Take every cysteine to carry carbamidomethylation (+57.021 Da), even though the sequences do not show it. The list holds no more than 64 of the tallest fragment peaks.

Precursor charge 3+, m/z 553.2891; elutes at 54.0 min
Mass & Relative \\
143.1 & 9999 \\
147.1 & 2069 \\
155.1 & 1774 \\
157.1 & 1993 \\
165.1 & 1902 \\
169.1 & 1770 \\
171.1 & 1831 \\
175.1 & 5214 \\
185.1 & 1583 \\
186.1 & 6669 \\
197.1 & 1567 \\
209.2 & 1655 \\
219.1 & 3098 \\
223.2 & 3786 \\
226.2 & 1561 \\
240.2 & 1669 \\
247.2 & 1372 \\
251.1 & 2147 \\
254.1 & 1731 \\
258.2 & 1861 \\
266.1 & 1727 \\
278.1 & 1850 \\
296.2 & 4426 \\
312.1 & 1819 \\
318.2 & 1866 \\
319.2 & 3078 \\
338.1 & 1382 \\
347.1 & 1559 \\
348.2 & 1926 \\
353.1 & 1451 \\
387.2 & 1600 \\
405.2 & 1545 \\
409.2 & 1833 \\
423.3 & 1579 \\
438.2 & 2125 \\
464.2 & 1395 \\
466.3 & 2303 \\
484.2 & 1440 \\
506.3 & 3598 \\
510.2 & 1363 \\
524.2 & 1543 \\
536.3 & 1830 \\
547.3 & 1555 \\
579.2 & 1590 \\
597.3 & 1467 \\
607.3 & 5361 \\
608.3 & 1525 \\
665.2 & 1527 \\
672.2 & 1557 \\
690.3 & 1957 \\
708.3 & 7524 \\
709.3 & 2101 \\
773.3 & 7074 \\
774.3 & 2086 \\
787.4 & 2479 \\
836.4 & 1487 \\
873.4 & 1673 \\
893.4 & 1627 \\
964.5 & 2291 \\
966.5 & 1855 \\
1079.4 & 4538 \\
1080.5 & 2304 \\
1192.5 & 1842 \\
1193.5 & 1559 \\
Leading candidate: GISAHIDAGKTTTTER
Probability correct: 99%
Other possibilities: none found
Modifications: none; Theoretical neutral mass: 1656.8431 Da; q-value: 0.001; Neutral mass: 1656.845 Da
Marked peaks: 143.1 [a2], 157.1 [y1-H2O], 171.1 [b2], 175.1 [y1], 240.2 [b3-H2O], 258.2 [b3], 387.2 [y3-H2O], 405.2 [y3], 466.3 [b5], 506.3 [y4], 547.3 [precursor-H2O(3+)], 579.2 [b6], 607.3 [y5], 608.3 [y5 iso1], 665.2 [y12(2+)], 708.3 [y6], 709.3 [y6 iso1], 836.4 [y7], 893.4 [y8], 964.5 [y9], 1079.4 [y10], 1080.5 [y10 iso1], 1192.5 [y11], 1193.5 [y11 iso1]

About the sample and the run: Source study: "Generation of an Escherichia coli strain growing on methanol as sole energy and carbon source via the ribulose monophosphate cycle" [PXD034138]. Organism of origin: Escherichia coli. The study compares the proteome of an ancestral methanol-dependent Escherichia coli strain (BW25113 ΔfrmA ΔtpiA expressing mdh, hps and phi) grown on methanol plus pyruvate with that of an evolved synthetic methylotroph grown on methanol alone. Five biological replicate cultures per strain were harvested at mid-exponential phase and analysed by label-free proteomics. Experimental condition: material: cells. Enzyme: trypsin. Spectra were acquired on Orbitrap Fusion Lumos. Low-resolution MS/MS; allow 0.5 m/z on fragment masses.